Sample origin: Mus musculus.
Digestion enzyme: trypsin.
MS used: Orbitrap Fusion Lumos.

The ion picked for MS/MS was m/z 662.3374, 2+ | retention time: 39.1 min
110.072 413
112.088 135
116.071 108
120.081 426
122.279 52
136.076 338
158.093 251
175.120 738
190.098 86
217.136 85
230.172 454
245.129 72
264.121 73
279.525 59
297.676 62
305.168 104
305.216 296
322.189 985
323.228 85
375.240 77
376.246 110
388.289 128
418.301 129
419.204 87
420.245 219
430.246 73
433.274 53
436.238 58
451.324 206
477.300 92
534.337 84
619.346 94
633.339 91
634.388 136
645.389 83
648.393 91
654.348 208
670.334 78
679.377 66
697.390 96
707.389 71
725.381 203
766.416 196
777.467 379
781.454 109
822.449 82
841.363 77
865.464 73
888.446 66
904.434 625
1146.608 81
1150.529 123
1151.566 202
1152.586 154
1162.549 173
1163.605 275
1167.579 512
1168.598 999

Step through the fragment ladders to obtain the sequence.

A precursor at m/z 662.3374 with charge 2+ means a neutral mass of 1322.660 Da.

y-ion ladder, read starting at the C-terminus, from H2O plus a proton (19.018):
y1 175.120: +156.102 = R
y2 322.189: +147.069 = F
y ion 670.334: +348.145 = an unresolved gap
y ion 904.434: +234.100 = a mass that would fit A + Y, or F + S, or H + P
Step from the last y ion to MH+: 419.23 = D with the terminal +304.21

Starting from a proton (1.007), the b series reads from the N-terminus:
b1 420.245: +419.238 = D with the terminal +304.21
b3 654.348: +234.103 = a mass that would fit A + Y, or F + S, or H + P
b4 725.381: +71.033 = A
b5 888.446: +163.065 = Y
Delta (MH+ - H2O - last b): 417.21 = an unresolved gap

Between the cleavages of b 888.446 and y 322.189, by the precursor mass: 114.04 = N

Together the steps give (tmtpro)-D<234.103>AYNFR, with each open stretch written as its mass.

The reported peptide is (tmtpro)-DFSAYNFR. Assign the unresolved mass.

234.103: FS, 234.100 by calculation
Total: 1322.658 Da calculated, 1322.660 Da from the precursor.

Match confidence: 0.99
Fragment ions: 112.088: imm. R-NH3, 120.081: imm. F, 136.076: imm. Y, 158.093: y1-NH3, 175.120: y1, 305.216: cleaved tag, 322.189: y2, 419.204: y3-NH3, 420.245: b1, 654.348: b3, 670.334: y5, 697.390: a4, 725.381: b4, 888.446: b5, 904.434: y7